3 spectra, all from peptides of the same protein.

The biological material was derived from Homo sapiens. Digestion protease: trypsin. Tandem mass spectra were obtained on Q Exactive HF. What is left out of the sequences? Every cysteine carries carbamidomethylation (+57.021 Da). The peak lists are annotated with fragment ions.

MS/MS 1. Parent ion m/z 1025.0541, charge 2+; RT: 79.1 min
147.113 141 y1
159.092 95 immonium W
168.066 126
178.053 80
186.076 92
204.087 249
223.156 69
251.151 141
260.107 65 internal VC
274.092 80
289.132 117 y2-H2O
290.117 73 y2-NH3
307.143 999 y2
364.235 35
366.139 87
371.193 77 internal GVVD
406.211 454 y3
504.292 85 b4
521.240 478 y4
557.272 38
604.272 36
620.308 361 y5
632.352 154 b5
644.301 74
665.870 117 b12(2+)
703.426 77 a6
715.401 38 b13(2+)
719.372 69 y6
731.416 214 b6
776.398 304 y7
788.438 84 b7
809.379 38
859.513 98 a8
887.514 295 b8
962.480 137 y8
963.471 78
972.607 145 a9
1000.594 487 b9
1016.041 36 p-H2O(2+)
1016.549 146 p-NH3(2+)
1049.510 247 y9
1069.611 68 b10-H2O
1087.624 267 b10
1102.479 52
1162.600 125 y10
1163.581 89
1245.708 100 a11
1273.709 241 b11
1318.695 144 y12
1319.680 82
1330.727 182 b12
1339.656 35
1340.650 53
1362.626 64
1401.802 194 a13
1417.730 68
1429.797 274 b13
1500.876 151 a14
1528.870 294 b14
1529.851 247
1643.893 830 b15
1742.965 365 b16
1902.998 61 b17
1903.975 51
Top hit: SRFIQVGVISWGVVDVCK (0.99)

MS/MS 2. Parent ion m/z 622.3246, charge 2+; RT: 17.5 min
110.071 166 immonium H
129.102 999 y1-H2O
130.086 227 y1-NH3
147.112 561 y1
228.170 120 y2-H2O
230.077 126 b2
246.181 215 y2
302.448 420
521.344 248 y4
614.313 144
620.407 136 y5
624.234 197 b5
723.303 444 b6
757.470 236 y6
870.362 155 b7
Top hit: DNEQHVFKVK (0.99)

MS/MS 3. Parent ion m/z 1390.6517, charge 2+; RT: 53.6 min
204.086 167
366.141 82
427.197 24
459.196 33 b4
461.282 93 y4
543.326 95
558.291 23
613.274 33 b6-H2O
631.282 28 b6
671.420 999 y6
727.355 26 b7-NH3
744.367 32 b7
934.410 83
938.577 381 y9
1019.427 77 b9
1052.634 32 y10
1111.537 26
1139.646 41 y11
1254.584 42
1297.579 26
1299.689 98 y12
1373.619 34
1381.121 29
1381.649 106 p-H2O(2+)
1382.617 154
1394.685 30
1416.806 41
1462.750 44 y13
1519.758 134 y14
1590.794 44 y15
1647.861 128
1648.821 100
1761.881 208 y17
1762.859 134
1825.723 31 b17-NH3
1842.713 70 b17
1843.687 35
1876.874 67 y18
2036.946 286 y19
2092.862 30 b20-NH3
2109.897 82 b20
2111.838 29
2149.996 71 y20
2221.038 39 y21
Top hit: WSGQTAICDNGAGYCSNPGIPIGTRK (0.99)

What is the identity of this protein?
Complement factor B (CFB, P00751).

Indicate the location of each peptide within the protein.
WSGQTAICDNGAGYCSNPGIPIGTRK (151-176), DNEQHVFKVK (447-456), SRFIQVGVISWGVVDVCK (709-726).

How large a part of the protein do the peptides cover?
Of the 764 residues in the protein, the peptides cover 54, or 7%.